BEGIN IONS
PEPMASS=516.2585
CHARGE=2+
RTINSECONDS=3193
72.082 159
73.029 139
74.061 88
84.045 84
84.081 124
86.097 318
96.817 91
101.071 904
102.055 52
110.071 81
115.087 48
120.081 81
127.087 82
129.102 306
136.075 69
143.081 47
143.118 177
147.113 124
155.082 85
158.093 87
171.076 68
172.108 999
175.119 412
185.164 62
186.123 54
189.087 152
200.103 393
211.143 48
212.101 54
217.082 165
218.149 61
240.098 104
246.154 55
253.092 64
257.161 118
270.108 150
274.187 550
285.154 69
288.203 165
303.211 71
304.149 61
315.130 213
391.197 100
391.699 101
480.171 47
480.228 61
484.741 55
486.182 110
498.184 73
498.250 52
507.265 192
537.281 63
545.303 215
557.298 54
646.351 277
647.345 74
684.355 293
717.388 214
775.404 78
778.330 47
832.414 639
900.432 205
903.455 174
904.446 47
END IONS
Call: (cam)-AADATGVDVR
Reliability: moderate, 80%
Peak assignments: 172.11 a2, 101.07 a1, 832.41 y8, 274.19 y2, 175.12 y1, 200.10 b2, 646.35 y6, 545.30 y5, 717.39 y7, 315.13 b3, 903.46 y9, 72.08 immonium V, 257.16 y2-NH3, 74.06 immonium T, 158.09 y1-NH3

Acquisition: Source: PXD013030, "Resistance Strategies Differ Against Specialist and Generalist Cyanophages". Conditions of this sample: organism: Synechococcus; treatment: uninfected. The digesting enzyme was trypsin. Fragment spectra were generated by HCD and measured on Q Exactive.